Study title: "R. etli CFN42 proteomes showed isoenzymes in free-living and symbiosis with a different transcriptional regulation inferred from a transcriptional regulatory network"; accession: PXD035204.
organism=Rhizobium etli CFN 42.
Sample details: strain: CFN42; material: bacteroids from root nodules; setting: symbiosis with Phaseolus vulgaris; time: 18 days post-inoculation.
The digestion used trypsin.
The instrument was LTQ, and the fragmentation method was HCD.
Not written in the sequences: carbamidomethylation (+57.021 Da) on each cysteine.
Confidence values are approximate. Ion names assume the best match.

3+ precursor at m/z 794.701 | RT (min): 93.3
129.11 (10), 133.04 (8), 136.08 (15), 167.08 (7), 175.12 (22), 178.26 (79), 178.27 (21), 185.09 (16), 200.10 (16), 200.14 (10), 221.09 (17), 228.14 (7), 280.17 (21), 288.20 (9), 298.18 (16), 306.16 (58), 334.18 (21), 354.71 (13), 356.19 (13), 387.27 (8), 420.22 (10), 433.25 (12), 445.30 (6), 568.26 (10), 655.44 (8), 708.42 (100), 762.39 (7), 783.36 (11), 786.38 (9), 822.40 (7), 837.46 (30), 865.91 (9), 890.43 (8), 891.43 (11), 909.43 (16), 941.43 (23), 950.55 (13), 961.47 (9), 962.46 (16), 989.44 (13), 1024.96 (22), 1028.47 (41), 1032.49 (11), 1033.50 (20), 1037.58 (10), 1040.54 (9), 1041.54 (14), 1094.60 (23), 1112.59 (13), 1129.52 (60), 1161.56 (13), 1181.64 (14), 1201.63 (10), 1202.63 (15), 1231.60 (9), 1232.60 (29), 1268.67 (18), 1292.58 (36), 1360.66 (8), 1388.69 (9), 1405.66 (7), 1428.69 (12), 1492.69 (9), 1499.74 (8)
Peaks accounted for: 133.04 (C(cam) immonium); 136.08 (Y immonium); 175.12 (y1); 221.09 (b2); 288.20 (y2); 334.18 (b3); 354.71 (y6 2+); 387.27 (y3); 708.42 (y6); 822.40 (y16 2+); 837.46 (y7); 865.91 (y17 2+); 909.43 (y18 2+); 950.55 (y8); 989.44 (y19 2+); 1024.96 (y20 2+); 1037.58 (y9); 1094.60 (y10); 1181.64 (y11); 1268.67 (y12); 1428.69 (y13); 1499.74 (y14)
Peptide candidates:
* YGIACSSGSACSSGSLEPSHVLR | 99%
Formula: C97H156N30O36S2
Calculated monoisotopic mass: 2381.0740 Da
Intensity explained: 36%
Bond coverage: 18 of 22
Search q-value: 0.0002
Source protein: Cysteine desulfurase (RHE_PD00222, Q79BF2)
Neutral mass: 2381.081 Da
Residues the ladder does not order: Y1-G2, G8-S9, P18-H20